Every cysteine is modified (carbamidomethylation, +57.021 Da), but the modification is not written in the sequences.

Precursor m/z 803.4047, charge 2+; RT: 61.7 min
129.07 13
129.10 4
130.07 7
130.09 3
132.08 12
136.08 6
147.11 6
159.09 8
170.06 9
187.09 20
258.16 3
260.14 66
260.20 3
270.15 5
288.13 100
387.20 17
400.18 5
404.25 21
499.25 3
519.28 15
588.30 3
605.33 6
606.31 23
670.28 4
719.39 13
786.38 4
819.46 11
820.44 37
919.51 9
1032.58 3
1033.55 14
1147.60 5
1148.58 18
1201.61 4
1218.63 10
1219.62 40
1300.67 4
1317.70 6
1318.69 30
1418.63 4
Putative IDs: {"TWVADNVTLSN[+0.9840]GSIK": "near certain"}
Modified residues: deamidation on N11; Error: -6.1 ppm; Bonds covered: 12 of 14; From protein: Type IV secretion system putative lipoprotein virB7 (PBR_0329, D8DXY0); Protein positions: 270-284; Species: Segatella baroniae; Neutral mass: 1604.795 Da; Stretches of unproven order: T1-W2, G12-S13
Interpreted peaks:
| m/z | ion |
|---|---|
| 288.13 | b2 |
| 260.14 | a2 |
| 1219.62 | y12 |
| 820.44 | y8 |
| 1318.69 | y13 |
| 606.31 | y6 |
| 404.25 | y4 |
| 1148.58 | y11 |
| 387.20 | b3 |
| 519.28 | y5 |
| 1033.55 | y10 |
| 719.39 | y7 |
| 919.51 | y9 |
| 159.09 | imm(W) |
| 147.11 | y1 |
| 400.18 | internal-VADN |
| 129.10 | y1-H2O |
| 786.38 | b7 |
| 1201.61 | y12-H2O |
| 670.28 | b6-NH3 |
| 1300.67 | y13-H2O |
| 130.09 | y1-NH3 |
| 588.30 | y6-H2O |
| 260.20 | y2 |

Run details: Sample origin: Segatella baroniae B14. Sample details: strain: B14; material: cells; medium: M2-B. Proteolysis: trypsin. Instrument: Q Exactive HF (fragmentation by HCD).